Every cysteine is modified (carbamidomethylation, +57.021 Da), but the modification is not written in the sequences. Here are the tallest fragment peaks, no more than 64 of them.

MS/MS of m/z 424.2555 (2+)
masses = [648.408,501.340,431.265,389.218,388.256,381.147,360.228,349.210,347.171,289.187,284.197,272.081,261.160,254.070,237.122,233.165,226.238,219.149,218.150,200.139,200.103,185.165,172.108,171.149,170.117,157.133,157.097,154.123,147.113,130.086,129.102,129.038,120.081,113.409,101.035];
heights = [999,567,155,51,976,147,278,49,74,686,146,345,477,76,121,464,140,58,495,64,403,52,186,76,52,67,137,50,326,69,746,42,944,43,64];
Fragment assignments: y1 (147.113), y2 (218.150), y3 (289.187), y4 (388.256), y5 (501.340), y6 (648.408), b1 (101.035), b2 (200.103), b3 (347.171), y1-H2O (129.102), y1-NH3 (130.086), y2-H2O (200.139), a2 (172.108), internal FI-CO (233.165), internal FI (261.160), internal IVA (284.197), internal VFI (360.228), internal FIVA (431.265), immonium F (120.081)
ID: (carb)-GVFIVAAK - 0.85
Modifications: carbamylation on the N-terminus
Theoretical neutral mass: 846.4963 Da
Mass error: +0.1 ppm
Cleavages seen: 7 of 7
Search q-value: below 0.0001
Species: Mus musculus
Observed mass: 846.496 Da
Order taken from the database: none

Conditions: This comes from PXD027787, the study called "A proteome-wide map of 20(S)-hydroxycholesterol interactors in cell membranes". Organism of origin: Mus musculus. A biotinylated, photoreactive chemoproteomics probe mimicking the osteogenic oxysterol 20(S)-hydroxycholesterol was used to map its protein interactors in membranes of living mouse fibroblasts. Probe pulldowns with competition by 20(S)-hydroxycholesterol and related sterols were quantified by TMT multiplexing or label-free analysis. Proteolysis: trypsin. Ion dissociation was performed by HCD.